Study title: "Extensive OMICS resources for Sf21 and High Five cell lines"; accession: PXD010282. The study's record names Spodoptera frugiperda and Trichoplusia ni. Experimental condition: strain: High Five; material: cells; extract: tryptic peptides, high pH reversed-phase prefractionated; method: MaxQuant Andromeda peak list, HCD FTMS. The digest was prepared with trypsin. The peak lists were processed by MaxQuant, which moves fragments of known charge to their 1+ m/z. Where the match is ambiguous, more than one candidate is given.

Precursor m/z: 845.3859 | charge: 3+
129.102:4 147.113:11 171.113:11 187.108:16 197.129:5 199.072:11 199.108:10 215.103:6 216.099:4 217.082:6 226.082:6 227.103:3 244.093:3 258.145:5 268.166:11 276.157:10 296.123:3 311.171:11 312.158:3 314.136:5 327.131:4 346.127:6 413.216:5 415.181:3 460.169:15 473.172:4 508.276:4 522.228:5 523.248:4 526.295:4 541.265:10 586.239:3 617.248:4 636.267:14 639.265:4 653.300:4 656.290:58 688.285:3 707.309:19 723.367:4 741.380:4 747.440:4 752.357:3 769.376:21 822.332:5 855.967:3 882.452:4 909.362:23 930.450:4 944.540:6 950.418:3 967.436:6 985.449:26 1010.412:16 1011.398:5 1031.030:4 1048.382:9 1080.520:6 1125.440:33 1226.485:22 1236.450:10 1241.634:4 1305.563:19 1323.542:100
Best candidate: ESLPVNTEDIIPTDTSDANMDEK (prob. 99%)
Modifications: none
Chemical formula: C104H168N26O45S
Calculated monoisotopic mass: 2533.1378 Da
Intensity explained: 72%
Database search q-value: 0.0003
Protein match: Uncharacterized protein LOC113495683 (LOC113495683, A0A7E5VPU8)
Taxon: Trichoplusia ni
Observed mass: 2533.136 Da
Assignments: y1-H2O at 129.102, y1 at 147.113, int. PT-CO at 171.113, int. PV at 197.129, b2-H2O at 199.072, int. PT at 199.108, int. NT at 216.099, b2 at 217.082, y2-H2O at 258.145, y2 at 276.157, int. PTD-H2O at 296.123, int. PVN at 311.171, b3-H2O at 312.158, int. PTD at 314.136, int. TED at 346.127, int. PTDT at 415.181, int. NTED at 460.169, b5-H2O at 508.276, y4 at 522.228, int. PVNTE at 541.265, y5 at 636.267, int. PVNTED at 656.290, y6 at 707.309, b7-H2O at 723.367, b7 at 741.380, y7 at 822.332, y8 at 909.362, b9-H2O at 967.436, b9 at 985.449, y9 at 1010.412, b10-H2O at 1080.520, y10 at 1125.440, y11 at 1226.485, y12 at 1323.542